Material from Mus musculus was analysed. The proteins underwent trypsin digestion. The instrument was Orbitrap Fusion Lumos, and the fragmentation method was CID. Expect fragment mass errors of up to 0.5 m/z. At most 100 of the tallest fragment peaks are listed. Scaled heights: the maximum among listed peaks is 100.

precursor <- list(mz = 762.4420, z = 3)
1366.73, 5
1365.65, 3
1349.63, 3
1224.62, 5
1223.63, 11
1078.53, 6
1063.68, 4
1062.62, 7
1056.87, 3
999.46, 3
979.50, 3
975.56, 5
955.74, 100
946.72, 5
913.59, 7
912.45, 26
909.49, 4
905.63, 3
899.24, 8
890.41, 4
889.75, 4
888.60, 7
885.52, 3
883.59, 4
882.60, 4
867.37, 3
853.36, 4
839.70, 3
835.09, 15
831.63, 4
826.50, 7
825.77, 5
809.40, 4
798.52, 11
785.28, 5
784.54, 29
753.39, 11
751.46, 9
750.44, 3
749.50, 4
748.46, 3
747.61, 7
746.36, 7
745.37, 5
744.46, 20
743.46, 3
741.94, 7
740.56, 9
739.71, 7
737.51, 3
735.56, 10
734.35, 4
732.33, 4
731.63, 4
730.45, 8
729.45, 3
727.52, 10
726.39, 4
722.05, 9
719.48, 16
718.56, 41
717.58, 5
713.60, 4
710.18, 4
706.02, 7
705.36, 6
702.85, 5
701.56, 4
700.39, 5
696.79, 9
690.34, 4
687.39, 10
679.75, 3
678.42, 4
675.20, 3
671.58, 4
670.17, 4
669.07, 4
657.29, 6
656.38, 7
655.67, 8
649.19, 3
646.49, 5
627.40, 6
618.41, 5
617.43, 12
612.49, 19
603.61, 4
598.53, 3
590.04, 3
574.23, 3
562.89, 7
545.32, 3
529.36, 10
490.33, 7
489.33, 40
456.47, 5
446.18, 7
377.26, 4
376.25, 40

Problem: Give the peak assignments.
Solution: y1+ (376.25); y2+ (489.33); y3+ (617.43); y4+ (718.56); y5+ (831.63); y6+ (888.60); y7+ (975.56); y8+ (1062.62); y11++ (687.39); y12++ (744.46); b3+ (529.36); b5+ (727.52); b6+ (798.52); b7+ (912.45); b10+ (1223.63); b10++ (612.49); b14++ (784.54); b15++ (835.09); b16++ (899.24); b17++ (955.74); y12-H2O++ (735.56); y1+ isotope (377.26); y2+ isotope (490.33); y3+ isotope (618.41); y4+ isotope (719.48); y6+ isotope (889.75); b7+ isotope (913.59); y8+ isotope (1063.68); b10+ isotope (1224.62)

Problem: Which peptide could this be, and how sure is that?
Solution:
- [+229.1629]-VSLPTANPDVSSGITQIK[+229.1629] (99%)

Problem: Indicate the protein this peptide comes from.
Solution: Metabotropic glycine receptor (Gpr158, Q8C419), residues 975 to 992.

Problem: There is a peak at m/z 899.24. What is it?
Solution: The identity of the m/z 899.24 peak is b16++: the first 16 residues (VSLPTANPDVSSGITQ), charge 2+.